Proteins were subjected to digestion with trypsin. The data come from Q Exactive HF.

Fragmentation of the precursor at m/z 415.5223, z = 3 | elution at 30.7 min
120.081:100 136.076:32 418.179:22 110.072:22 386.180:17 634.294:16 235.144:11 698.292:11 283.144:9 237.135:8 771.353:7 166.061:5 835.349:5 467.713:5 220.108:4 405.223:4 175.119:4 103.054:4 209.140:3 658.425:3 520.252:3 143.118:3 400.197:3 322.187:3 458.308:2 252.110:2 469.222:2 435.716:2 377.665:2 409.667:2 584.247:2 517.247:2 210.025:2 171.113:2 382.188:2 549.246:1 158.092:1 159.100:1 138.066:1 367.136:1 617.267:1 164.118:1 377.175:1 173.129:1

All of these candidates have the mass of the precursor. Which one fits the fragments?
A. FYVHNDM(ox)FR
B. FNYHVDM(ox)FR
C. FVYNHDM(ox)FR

A, sequence FYVHNDM(ox)FR.

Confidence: 99%
Explained peaks: {"imm H": 110.072, "imm F": 120.081, "imm Y": 136.076, "y1-NH3": 158.092, "y1": 175.119, "internal VH-CO": 209.140, "internal VH": 237.135, "internal HN": 252.110, "a2": 283.144, "y2": 322.187, "internal HND": 367.136, "y6-CH4SO^2": 386.180, "internal YVH": 400.197, "y3-CH4SO": 405.223, "y6-NH3^2": 409.667, "y6^2": 418.179, "y7-CH4SO^2": 435.716, "y7^2": 467.713, "y3": 469.222, "y8-CH4SO^2": 517.247, "y4-CH4SO": 520.252, "y8^2": 549.246, "y4": 584.247, "y5-CH4SO": 634.294, "y5": 698.292, "y6-CH4SO": 771.353, "y6": 835.349}